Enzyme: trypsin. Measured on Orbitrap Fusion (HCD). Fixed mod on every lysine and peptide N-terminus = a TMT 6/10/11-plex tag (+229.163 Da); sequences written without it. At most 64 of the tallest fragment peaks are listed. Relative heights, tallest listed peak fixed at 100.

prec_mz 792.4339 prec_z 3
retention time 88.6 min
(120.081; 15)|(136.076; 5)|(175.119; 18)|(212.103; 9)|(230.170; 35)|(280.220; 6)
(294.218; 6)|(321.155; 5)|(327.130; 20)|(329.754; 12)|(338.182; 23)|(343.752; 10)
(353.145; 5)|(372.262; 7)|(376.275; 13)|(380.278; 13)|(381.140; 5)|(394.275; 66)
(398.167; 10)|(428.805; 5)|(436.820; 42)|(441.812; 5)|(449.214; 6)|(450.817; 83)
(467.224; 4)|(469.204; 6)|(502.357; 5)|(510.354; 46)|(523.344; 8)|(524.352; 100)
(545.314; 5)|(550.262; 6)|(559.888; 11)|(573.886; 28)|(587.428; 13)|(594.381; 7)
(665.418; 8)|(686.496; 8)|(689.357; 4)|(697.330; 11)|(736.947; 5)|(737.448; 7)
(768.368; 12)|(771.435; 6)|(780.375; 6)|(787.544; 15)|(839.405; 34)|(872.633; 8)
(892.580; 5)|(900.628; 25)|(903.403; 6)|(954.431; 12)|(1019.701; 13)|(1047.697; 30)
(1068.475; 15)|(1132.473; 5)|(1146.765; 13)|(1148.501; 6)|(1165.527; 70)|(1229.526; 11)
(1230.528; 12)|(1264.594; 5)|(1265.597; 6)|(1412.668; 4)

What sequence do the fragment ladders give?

A neutral mass of 2374.280 Da follows from the precursor at m/z 792.4339 with charge 3+.

y ladder from the C-terminus, baseline water + proton = 19.018:
y1 175.119: +156.101 = R
y2 338.182: +163.063 = Y
y3 467.224: +129.042 = E
y? 903.403: +436.179 = a gap that this step does not resolve
y? 1132.473: +229.070 = a gap that may be D + N (this step gives no order)
y? 1229.526: +97.053 = P
MH+ exceeds the last y ion by 1145.76, corresponding to a gap that this step does not resolve

b-ion ladder, read starting at the N-terminus, from a single proton (1.007):
b1 587.428: +586.421 = K(+229.16) with the terminal +229.16
b2 686.496: +99.068 = V
b3 787.544: +101.048 = T
b4 900.628: +113.084 = L/I
b5 1047.697: +147.069 = F
b6 1146.765: +99.068 = V

What the steps support is KVTLFVP[229.070 Da][436.179 Da]EYR; they leave the rest open. I and L are not distinguished.

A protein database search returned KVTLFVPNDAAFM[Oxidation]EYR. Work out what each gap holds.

229.070: ND, 229.070 by calculation
436.179: AAFM[Oxidation], 436.178 by calculation
Peptide mass: 2374.276 Da (calculated).

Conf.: 99%
Assignments:
120.081,immonium F
136.076,immonium Y
175.119,y1
212.103,PN internal
230.170,intact tag
294.218,b1^2+
321.155,y2-NH3
327.130,PND internal
338.182,y2
343.752,b2^2+
394.275,b3^2+
398.167,PNDA internal
441.812,b4-H2O^2+
449.214,y3-H2O
450.817,b4^2+
467.224,y3
469.204,PNDAA internal
524.352,b5^2+
550.262,y4-CH4SO
573.886,b6^2+
587.428,b1
686.496,b2
697.330,y5-CH4SO
736.947,b9^2+
737.448,b9^2+ isotope
768.368,y6-CH4SO
787.544,b3
839.405,y7-CH4SO
872.633,a4
900.628,b4
903.403,y7
954.431,y8-CH4SO
1019.701,a5
1047.697,b5
1068.475,y9-CH4SO
1132.473,y9
1146.765,b6
1165.527,y10-CH4SO
1229.526,y10
1230.528,y10 isotope
1264.594,y11-CH4SO
1265.597,y11-CH4SO isotope